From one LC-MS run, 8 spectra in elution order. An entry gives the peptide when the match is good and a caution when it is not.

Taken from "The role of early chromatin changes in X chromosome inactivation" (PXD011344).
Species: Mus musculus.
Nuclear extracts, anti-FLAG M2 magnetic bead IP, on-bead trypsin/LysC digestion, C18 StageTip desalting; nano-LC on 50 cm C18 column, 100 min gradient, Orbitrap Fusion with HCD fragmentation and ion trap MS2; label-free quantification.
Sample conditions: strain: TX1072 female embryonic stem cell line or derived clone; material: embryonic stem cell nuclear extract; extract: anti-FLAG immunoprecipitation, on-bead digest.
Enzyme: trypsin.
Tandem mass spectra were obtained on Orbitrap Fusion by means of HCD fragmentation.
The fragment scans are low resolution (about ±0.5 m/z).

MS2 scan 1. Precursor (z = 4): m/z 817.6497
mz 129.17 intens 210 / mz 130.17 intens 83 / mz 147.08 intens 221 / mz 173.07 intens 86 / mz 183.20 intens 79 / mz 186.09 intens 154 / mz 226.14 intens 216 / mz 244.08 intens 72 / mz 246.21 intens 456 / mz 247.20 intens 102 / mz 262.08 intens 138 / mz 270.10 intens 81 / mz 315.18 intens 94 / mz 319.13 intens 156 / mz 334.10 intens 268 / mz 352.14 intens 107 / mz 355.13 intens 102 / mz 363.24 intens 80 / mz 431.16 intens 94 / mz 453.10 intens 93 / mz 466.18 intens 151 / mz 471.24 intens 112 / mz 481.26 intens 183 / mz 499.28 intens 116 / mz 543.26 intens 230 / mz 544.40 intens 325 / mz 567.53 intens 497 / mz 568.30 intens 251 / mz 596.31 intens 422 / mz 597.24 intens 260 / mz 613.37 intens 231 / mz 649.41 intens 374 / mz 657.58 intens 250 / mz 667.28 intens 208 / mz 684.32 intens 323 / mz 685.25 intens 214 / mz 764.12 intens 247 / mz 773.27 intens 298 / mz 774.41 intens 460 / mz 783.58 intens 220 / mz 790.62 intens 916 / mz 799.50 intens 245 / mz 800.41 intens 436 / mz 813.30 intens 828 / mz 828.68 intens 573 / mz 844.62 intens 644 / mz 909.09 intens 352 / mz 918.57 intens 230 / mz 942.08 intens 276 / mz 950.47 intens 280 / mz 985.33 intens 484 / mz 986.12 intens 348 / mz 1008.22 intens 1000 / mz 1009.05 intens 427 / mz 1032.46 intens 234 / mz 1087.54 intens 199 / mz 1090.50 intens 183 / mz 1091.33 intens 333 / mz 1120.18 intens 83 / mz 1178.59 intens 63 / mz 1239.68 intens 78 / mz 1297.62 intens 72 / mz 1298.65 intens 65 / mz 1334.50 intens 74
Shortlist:
1) ATAAEVLKHQEETAHAPGQPLHCSTGSPGDVK isolated at M+1 - 55%
2) ATAAEVLKHQEETAHAPGQ(deam)PLHCSTGSPGDVK - 20%
3) ATAAEVLKHQ(deam)EETAHAPGQPLHCSTGSPGDVK - 10%
Ions assigned under the best match: y1+ 147.08, y2+ 246.21, y10+ 950.47, y11+ 1087.54, y11++ 544.40, y13+ 1297.62, y13++ 649.41, y16++ 790.62, y24+++ 828.68, y26+++ 909.09, y27+++ 942.08, b2+ 173.07, b3+ 244.08, b4+ 315.18, b6+ 543.26, b11+ 1178.59, b16++ 844.62, b19+++ 657.58, b21++ 1090.50, b22+++ 773.27, b30+++ 1008.22, y1-H2O+ 129.17, b3-H2O+ 226.14, y30+++ or b10-NH3+ 1032.46, y13+ isotope 1298.65

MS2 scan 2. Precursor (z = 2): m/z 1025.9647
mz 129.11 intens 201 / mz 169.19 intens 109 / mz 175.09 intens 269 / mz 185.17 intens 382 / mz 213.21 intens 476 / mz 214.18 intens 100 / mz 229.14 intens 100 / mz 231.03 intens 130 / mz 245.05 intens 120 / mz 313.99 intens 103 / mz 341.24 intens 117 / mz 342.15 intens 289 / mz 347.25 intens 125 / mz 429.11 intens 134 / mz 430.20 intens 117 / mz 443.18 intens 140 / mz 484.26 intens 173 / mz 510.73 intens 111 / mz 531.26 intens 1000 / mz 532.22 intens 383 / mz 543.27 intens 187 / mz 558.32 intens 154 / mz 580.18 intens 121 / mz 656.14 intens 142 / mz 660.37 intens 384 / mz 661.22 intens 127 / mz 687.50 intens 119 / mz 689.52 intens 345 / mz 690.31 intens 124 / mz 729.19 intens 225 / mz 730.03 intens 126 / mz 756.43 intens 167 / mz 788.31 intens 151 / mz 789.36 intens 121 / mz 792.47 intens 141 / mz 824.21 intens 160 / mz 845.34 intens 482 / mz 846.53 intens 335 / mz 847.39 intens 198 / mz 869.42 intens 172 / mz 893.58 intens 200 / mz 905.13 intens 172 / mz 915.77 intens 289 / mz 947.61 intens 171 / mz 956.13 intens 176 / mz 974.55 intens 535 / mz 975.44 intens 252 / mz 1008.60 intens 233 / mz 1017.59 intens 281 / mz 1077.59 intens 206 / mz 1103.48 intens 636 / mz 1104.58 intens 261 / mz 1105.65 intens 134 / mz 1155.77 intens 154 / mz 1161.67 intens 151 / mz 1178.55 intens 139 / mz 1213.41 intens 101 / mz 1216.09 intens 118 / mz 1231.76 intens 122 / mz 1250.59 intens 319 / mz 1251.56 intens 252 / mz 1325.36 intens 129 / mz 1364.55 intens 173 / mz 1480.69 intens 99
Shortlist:
1) VLETEN(deam)NFEEGQEPSATR - 90%
PTMs: deamidation on N6
Calculated mass: 2049.9127 Da
Share of listed intensity explained: 53%
Ions assigned: y1+ 175.09, y3+ 347.25, y5+ 531.26, y6+ 660.37, y7+ 788.31, y8+ 845.34, y9+ 974.55, y10+ 1103.48, y11+ 1250.59, y12+ 1364.55, b2+ 213.21, b3+ 342.15, b4+ 443.18, b9+ 1077.59, a2+ 185.17, a10+ 1178.55, y5+ isotope 532.22, y6+ isotope 661.22, y8+ isotope 846.53, y9+ isotope 975.44, y10+ isotope 1104.58, y11+ isotope 1251.56

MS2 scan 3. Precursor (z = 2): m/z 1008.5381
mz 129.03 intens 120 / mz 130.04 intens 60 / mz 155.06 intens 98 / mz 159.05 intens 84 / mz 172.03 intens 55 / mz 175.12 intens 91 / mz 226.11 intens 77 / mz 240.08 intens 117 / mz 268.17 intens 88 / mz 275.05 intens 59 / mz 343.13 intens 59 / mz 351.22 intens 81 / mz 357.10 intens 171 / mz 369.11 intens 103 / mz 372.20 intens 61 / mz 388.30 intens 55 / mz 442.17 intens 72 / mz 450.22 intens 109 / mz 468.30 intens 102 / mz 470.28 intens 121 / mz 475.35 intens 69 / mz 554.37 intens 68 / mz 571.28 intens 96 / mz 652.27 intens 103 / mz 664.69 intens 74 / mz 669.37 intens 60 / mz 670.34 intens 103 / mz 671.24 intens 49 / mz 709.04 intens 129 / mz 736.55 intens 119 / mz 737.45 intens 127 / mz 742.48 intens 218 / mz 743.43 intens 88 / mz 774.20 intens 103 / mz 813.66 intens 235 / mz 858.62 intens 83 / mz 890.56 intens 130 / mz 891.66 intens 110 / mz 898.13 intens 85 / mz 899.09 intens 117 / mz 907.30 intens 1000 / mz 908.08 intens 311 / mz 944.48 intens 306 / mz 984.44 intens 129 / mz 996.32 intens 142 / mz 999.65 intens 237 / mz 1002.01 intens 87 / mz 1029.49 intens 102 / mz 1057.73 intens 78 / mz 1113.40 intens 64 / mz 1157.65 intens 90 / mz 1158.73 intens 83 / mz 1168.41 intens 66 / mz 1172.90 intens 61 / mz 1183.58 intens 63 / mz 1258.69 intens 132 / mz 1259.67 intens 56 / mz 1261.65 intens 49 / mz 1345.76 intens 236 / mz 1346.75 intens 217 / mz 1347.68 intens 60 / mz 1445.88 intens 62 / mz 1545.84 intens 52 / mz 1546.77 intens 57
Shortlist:
1) SDPGITVSTQTDAPGLTVKK isolated at M+1 - 98%
PTMs: none
Calculated mass: 2014.0582 Da
Share of listed intensity explained: 49%
Ions assigned: y4+ 475.35, y7+ 742.48, y8+ 813.66, y10+ 1029.49, y11+ 1157.65, y12+ 1258.69, y13+ 1345.76, y15+ 1545.84, y18++ 907.30, b4+ 357.10, b5+ 470.28, b6+ 571.28, b7+ 670.34, y1-H2O+ 129.03, y18-H2O++ 898.13, b7-H2O+ 652.27, a2+ 175.12, a5+ 442.17, y17++ or b9+ 858.62, b7+ isotope 671.24, y7+ isotope 743.43, y11+ isotope 1158.73, y12+ isotope 1259.67, y13+ isotope 1346.75, y15+ isotope 1546.77

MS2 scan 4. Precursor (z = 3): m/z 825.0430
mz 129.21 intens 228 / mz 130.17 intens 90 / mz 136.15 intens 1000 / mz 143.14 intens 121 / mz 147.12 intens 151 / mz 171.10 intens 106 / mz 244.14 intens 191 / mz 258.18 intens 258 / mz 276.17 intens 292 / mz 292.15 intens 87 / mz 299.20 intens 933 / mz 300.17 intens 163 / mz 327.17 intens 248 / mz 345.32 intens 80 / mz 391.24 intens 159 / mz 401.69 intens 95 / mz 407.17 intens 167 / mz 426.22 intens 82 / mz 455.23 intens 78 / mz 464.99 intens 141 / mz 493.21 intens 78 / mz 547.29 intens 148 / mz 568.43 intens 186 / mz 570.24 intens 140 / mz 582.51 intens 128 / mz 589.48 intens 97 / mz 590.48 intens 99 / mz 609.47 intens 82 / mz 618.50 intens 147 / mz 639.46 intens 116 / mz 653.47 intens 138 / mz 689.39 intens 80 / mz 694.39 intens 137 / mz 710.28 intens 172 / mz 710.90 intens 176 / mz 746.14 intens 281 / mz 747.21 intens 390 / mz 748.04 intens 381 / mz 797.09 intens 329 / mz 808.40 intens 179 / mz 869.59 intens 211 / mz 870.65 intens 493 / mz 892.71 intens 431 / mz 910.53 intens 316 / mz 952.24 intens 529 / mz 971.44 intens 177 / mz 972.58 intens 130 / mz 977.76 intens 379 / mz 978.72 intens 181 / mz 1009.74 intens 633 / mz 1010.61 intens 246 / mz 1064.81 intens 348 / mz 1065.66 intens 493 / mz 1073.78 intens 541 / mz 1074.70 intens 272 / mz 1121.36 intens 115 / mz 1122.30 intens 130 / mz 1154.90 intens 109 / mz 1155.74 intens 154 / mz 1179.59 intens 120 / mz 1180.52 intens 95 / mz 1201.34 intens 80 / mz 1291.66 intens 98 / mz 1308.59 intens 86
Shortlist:
1) YYQDYFVGKEHANYFGVDEK isolated at M+1 - 99%
PTMs: none
Calculated mass: 2471.1070 Da
Share of listed intensity explained: 51%
Ions assigned: y1+ 147.12, y2+ 276.17, y3+ 391.24, y5+ 547.29, y6+ 694.39, y8+ 971.44, y10+ 1179.59, y10++ 590.48, y11+ 1308.59, y13++ 747.21, y14++ 797.09, y15++ 870.65, y16++ 952.24, y17++ 1009.74, y18++ 1073.78, b2+ 327.17, b3+ 455.23, b4+ 570.24, b13++ 808.40, y2-H2O+ 258.18, a2+ 299.20, imm. Y 136.15, y8+ isotope 972.58, y10+ isotope 1180.52

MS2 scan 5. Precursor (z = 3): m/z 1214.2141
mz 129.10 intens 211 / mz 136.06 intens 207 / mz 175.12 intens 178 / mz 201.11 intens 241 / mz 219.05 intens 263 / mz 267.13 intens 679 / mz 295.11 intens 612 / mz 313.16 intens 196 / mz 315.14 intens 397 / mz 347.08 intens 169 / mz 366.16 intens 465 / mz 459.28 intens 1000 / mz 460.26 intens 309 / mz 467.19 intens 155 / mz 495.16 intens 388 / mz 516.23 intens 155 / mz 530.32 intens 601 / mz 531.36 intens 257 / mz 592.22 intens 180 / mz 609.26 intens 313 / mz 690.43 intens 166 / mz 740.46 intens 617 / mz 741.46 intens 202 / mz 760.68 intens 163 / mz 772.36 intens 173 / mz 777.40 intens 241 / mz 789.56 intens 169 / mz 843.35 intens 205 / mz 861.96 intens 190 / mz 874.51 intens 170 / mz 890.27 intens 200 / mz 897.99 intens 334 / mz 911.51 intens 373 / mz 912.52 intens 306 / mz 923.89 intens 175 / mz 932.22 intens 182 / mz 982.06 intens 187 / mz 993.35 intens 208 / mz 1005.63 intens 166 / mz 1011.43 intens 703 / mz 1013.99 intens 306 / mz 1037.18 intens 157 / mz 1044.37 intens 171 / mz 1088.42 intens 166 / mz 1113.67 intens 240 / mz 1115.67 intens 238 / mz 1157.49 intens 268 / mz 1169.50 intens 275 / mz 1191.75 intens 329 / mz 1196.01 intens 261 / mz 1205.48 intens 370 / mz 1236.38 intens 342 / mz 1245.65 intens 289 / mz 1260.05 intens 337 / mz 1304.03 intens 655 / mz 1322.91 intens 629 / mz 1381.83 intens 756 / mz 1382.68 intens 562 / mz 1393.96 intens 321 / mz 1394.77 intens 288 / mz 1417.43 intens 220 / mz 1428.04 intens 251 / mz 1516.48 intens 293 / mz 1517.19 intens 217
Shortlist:
1) YMAENPTAGVVQEEEEDNLEYDSDGNPIAPSKK isolated at M+1 - 80%
2) YMAENPTAGVVQ(deam)EEEEDNLEYDSDGNPIAPSKK - 5%
The extra dalton could be deamidation or an isotope peak.
Ions assigned under the best match: y4+ 459.28, y5+ 530.32, y7+ 740.46, y9+ 911.51, y11+ 1113.67, y16++ 874.51, y17++ 932.22, y23++ 1304.03, y25++ 1381.83, y26++ 1417.43, y28++ 1516.48, y28+++ 1011.43, b2+ 295.11, b3+ 366.16, b4+ 495.16, b5+ 609.26, b25++ 1393.96, y1-H2O+ 129.10, b5-NH3+ 592.22, a2+ 267.13, a4+ 467.19, imm. Y 136.06, y4+ isotope 460.26, y5+ isotope 531.36, y7+ isotope 741.46

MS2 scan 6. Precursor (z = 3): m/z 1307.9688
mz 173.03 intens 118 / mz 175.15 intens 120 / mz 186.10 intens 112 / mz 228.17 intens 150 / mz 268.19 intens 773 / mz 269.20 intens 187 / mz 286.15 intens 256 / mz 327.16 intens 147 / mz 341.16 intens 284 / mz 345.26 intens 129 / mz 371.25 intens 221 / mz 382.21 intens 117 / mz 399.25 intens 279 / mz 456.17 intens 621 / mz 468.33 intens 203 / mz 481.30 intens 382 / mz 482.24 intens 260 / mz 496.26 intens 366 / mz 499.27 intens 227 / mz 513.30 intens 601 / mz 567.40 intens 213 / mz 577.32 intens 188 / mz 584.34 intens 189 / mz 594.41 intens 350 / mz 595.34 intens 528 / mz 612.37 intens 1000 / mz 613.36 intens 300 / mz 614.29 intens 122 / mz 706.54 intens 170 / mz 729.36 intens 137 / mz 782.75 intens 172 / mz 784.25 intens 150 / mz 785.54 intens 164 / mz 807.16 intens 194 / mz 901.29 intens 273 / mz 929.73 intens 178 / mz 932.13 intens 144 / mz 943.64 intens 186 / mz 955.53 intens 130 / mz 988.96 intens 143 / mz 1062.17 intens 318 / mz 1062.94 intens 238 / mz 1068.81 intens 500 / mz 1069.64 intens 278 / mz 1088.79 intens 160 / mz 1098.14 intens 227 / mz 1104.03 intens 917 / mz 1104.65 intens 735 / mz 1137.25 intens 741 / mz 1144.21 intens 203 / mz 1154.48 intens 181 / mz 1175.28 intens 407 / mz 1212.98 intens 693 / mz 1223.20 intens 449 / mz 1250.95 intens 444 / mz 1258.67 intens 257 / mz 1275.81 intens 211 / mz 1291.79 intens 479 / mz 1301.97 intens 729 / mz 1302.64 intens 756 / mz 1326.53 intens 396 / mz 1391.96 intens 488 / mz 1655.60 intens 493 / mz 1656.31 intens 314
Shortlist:
1) ATLLNVPDLSDSIHSANASERDDISEIQSLASDHSGR isolated at M+1 - 90%
PTMs: none
Calculated mass: 3919.8784 Da
Share of listed intensity explained: 58%
Ions assigned: y1+ 175.15, y4+ 456.17, y7+ 729.36, y17++ 943.64, y21++ 1144.21, y23++ 1223.20, y24++ 1291.79, y26++ 1391.96, y31++ 1655.60, y31+++ 1104.03, y32+++ 1137.25, y33+++ 1175.28, y34+++ 1212.98, b2+ 173.03, b3+ 286.15, b4+ 399.25, b5+ 513.30, b6+ 612.37, b15++ 782.75, b22++ 1154.48, b27+++ 955.53, b31+++ 1088.79, b3-H2O+ 268.19, b5-NH3+ 496.26, b6-H2O+ 594.41, b6-NH3+ 595.34, a4+ 371.25, a6+ 584.34, p-H2O+++ 1301.97, b6+ isotope 613.36

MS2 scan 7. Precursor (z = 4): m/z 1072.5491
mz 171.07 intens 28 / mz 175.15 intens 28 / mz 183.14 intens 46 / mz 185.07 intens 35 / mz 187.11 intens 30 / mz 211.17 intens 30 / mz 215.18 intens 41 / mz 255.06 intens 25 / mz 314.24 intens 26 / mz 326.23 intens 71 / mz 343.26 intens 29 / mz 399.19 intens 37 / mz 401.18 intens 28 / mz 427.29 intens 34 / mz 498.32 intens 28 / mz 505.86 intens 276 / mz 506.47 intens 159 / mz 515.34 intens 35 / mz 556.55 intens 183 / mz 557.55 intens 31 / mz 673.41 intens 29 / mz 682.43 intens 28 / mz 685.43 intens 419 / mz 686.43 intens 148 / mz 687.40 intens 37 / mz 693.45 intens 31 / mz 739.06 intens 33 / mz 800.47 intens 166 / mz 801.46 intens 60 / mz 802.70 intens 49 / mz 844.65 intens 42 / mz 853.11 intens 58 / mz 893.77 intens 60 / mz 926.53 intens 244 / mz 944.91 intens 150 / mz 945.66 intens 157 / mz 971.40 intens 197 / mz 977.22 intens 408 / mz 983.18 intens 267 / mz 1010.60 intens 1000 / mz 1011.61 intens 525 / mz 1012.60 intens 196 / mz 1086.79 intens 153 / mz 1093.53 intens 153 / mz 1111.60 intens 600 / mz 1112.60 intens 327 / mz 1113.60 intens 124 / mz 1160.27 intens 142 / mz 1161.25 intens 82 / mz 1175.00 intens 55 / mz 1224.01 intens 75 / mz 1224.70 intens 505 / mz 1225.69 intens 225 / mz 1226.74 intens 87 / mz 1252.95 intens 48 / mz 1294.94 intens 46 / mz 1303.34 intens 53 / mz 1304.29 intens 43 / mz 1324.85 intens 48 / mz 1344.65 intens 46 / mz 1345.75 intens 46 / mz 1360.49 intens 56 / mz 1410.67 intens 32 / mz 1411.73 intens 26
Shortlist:
1) SPS(ph)PSVRTQETILQQRPSVFQGTNGTSVITPLDPTAQLR - 40%
2) SPSPS(ph)VRTQETILQQRPSVFQGTNGTSVITPLDPTAQLR - 35%
3) SPSPSVRT(ph)QETILQQRPSVFQGTNGTSVITPLDPTAQLR - 5%
4) SPSPSVRTQET(ph)ILQQRPSVFQGTNGTSVITPLDPTAQLR - 5%
Positional isomers that this scan does not fully resolve.
Ions assigned under the best match: y1+ 175.15, y6+ 685.43, y6++ 343.26, y7+ 800.47, y9+ 1010.60, y9++ 505.86, y10+ 1111.60, y10++ 556.55, y11+ 1224.70, y13+ 1410.67, b2+ 185.07, b12++ 682.43, b13++ 739.06, b19++ 1086.79, b20++ 1160.27, b23++ 1303.34, b25+++ 926.53, y3-NH3+ 399.19, b7-H3PO4+ 693.45, b21-H3PO4++ 1175.00, b16++ or b17-H3PO4++ 944.91, b27-H2O+++ or b27-NH3+++ 983.18, b30+++ or y10-H2O+ 1093.53, y6+ isotope 686.43, y7+ isotope 801.46, y9+ isotope 1011.61, y10+ isotope 1112.60, y11+ isotope 1225.69, y13+ isotope 1411.73

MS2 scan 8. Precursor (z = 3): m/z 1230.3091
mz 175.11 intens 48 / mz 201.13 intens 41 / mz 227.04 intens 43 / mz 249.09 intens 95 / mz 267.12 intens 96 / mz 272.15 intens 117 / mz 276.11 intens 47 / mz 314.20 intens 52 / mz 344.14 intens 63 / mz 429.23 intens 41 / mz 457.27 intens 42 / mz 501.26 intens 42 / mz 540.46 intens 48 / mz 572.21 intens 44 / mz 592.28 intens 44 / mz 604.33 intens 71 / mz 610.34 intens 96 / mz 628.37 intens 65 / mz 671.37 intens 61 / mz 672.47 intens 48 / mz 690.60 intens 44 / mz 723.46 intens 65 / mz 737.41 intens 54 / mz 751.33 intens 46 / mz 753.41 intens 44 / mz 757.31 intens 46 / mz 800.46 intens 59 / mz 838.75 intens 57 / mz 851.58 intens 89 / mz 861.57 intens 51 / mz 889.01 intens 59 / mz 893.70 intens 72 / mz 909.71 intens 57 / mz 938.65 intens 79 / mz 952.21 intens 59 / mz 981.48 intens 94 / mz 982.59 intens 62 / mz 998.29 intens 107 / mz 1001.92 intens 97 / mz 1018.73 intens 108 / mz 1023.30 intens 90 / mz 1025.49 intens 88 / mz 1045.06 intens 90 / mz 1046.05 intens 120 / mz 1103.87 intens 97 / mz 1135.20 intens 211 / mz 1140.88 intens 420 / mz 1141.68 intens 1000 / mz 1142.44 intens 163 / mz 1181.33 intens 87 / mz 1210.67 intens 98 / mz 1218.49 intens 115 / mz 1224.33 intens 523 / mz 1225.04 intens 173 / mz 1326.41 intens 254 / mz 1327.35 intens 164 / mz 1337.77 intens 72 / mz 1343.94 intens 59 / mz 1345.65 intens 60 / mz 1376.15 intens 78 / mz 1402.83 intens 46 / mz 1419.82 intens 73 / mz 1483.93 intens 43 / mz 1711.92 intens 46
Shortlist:
1) EHPFVLQSVGGQ(deam)TLTVFTESSSDKLSLEGIVVQR - 50%
Ions assigned: y1+ 175.11, y4+ 501.26, y6+ 671.37, y7+ 800.46, y8++ 457.27, y18++ 998.29, y26++ 1376.15, y27++ 1419.82, y28++ 1483.93, y32++ 1711.92, y32+++ 1141.68, b2+ 267.12, b5+ 610.34, b6+ 723.46, b7+ 851.58, b8+ 938.65, b2-H2O+ 249.09, b5-H2O+ 592.28